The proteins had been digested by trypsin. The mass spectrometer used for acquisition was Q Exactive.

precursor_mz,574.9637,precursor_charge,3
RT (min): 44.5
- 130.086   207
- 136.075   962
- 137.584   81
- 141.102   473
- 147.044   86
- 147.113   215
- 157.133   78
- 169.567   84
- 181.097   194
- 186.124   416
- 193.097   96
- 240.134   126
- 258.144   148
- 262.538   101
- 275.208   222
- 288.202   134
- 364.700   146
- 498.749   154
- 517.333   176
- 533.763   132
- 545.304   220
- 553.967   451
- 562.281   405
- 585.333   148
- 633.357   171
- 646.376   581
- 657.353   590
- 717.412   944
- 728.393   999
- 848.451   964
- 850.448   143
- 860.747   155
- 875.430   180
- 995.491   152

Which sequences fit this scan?
[Carbamidomethyl]-KAITDAAM[Oxidation]MAEELKK
ID confidence: very likely
Alternatives: K[Carbamidomethyl]AITDAAM[Oxidation]MAEELKK - long shot
The fragments leave the site open.

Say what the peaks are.
y1-NH3 130.086, y1 147.113, b1 186.124, b2-NH3 240.134, y2 275.208, b7 2+ 364.700, y4 517.333, y9 2+ 533.763, y5 646.376, b6 657.353, y6 717.412, b7 728.393, y7 848.451, b8 875.430, y8 995.491

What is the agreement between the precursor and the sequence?
That is an error of 0.0 ppm, since the calculated m/z is 574.9637.

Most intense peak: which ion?
m/z 728.393, ion b7, the first 7 residues (KAITDAA), charge 1+.